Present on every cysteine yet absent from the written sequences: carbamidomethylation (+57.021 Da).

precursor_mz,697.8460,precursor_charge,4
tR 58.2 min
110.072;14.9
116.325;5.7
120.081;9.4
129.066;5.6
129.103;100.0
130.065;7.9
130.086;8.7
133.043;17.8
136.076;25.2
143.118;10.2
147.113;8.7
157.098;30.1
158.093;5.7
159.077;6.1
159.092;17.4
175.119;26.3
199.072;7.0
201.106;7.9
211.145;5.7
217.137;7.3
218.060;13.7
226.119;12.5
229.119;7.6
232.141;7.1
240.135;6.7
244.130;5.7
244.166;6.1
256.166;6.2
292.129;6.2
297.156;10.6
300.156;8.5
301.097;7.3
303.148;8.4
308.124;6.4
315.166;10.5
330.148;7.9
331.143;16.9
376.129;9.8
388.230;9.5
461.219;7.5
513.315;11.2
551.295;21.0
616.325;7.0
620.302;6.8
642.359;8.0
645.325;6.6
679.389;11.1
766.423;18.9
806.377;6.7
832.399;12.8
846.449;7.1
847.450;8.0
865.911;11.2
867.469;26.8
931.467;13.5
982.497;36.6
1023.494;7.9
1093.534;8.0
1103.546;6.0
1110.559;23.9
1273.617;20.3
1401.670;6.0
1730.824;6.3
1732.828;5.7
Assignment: VGVGTCGIADKPMTQYQDTSKYNVR 99%
Modified residues: only the fixed ones; Molecular formula: C118H190N34O40S2; Monoisotopic mass: 2787.3320 Da; Precursor mass error: +8.2 ppm; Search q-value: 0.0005; Protein match: Survival of motor neuron-related-splicing factor 30 (Smndc1, Q8BGT7); Taxon: Mus musculus; Observed mass: 2787.355 Da; Order not fixed by the main ion series: V1-G2, G4-K11, P12-T14, N23-V24
Peak identities:
  129.103 a2
  982.497 y8
  157.098 b2
  867.469 y7
  175.119 y1
  136.076 immonium Y
  1110.559 y9
  551.295 y4
  1273.617 y10
  766.423 y6
  133.043 immonium C(cam)
  331.143 internal CGI
  218.060 internal CG
  865.911 y14^2+
  679.389 y5
  315.166 internal ADK
  376.129 internal GTCG
  388.230 y3
  300.156 internal IAD
  1093.534 y9-NH3
  330.148 internal PMT
  1730.824 y14
  256.166 b3
  292.129 internal QY
  159.077 internal GT
  1401.670 y11
  158.093 y1-NH3
  244.130 internal DK

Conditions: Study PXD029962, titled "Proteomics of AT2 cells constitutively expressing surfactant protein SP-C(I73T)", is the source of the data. Sample species: Mus musculus. The sample: strain: C57BL/6J; material: isolated lung alveolar type 2 cells; genotype: wild type (WT/CreERT). Digestion was done with trypsin. Which instrument and fragmentation? Q Exactive HF and HCD.